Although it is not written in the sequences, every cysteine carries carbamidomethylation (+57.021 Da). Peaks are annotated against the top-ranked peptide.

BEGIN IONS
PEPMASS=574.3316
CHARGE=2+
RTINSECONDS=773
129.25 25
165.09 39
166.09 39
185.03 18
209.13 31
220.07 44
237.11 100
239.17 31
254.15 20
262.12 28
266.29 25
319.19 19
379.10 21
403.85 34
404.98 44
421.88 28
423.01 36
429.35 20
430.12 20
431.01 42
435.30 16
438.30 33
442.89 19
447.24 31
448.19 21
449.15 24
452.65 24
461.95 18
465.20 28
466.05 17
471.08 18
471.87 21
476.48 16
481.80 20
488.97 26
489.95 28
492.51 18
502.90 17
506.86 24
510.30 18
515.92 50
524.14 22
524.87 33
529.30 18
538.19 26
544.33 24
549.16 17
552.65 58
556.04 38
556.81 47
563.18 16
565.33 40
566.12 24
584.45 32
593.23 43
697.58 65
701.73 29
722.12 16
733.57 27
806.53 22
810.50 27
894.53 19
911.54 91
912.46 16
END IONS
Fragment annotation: b2 237.11, y8 911.54, y6 697.58, p-18^2 565.33, y9^2 524.87, y5 584.45, a2 209.13, y4 447.24, y7 810.50, y1-18 129.25, y4-18 429.35, y3 319.19, y8-17 894.53, y8 13C 912.46
Match: VHTILHQTAK, 0.99
PTMs: none | Precursor error: -2.0 ppm | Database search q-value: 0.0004 | Species: Homo sapiens | Observed mass: 1146.649 Da | Stretches of unproven order: T8-K10

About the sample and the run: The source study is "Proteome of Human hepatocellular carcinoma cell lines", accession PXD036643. Source organism: Homo sapiens. Conditions of this sample: run type: fraction series; strain: HCCLM3; material: cultured cells; health: hepatocellular carcinoma; medium: DMEM with 10% fetal bovine serum; extract: whole-cell lysate tryptic peptides, high-pH reversed-phase fractionated; fraction: 5. The enzyme used for digestion was trypsin. MS instrument: Q Exactive HF | fragmentation: HCD. The fragment scans are low resolution (about ±0.5 m/z).